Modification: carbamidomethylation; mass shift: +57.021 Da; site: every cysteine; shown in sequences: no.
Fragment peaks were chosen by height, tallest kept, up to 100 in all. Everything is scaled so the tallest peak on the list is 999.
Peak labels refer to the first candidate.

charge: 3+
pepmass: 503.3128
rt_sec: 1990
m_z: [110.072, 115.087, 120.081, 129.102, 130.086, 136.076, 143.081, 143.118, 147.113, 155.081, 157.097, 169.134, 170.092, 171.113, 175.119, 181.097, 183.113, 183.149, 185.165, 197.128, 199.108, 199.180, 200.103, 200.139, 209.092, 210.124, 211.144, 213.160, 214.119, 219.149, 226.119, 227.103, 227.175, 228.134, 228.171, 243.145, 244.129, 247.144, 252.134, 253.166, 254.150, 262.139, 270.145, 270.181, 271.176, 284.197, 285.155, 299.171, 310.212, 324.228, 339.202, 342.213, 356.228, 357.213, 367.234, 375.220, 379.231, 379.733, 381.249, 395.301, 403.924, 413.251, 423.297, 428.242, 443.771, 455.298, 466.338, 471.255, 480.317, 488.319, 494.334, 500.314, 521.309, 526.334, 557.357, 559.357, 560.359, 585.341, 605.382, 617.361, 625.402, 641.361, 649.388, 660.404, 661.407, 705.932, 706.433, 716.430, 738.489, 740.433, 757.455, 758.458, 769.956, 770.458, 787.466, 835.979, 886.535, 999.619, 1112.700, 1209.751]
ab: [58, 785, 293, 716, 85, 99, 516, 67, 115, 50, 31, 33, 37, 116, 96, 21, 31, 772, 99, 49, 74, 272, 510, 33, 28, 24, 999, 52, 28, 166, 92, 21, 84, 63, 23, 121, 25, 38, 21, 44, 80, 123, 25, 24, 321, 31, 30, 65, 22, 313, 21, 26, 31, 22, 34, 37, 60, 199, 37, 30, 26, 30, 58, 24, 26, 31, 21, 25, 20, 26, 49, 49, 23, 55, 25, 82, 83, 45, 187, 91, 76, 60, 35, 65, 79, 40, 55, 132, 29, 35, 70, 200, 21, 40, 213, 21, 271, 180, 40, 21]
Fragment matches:
m/z 115.087: a2
m/z 129.102: y1-H2O
m/z 130.086: y1-NH3
m/z 143.081: b2
m/z 147.113: y1
m/z 200.103: b3
m/z 228.134: int AGV
m/z 244.129: y2-H2O
m/z 254.150: int GVP
m/z 262.139: y2
m/z 270.181: int VAV
m/z 271.176: a4
m/z 284.197: int IVA
m/z 285.155: int AVN
m/z 299.171: b4
m/z 310.212: int VPL
m/z 324.228: int PLI
m/z 342.213: int VNK
m/z 356.228: int NKI
m/z 357.213: y3-H2O
m/z 367.234: int GVPL
m/z 375.220: y3
m/z 413.251: int AVNK
m/z 423.297: int VPLI
m/z 443.771: y8²⁺
m/z 455.298: int VNKI
m/z 471.255: int NKID
m/z 494.334: int PLIVA
m/z 500.314: y9²⁺
m/z 605.382: y11²⁺
m/z 617.361: y5
m/z 716.430: y6
m/z 787.466: y7
m/z 886.535: y8
m/z 999.619: y9
m/z 1112.700: y10
m/z 1209.751: y11
Likeliest peptide: AAGVPLIVAVNKIDK (99%)
Formula: C69H122N18O19 | Error: +2.1 ppm | Matched intensity: 49% | Cleavages seen: 12 of 14 | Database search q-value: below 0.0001 | Measured neutral mass: 1506.917 Da | Residues whose order the peaks leave open: N11-K12
Another precursor seems to contribute: FVPTAILSR/2 at m/z 502.30, with y1 175.119, b2 247.144, y4 488.319, y5 559.357, y6 660.404, y7 757.455

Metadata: The sample analysed here came from Aliivibrio salmonicida LFI1238. Sample conditions: strain: LFI1238; medium: minimal medium with 1% beta-chitin as sole carbon source; time: mid-exponential phase. Digestion: trypsin. How were the spectra acquired? On Q Exactive, using HCD.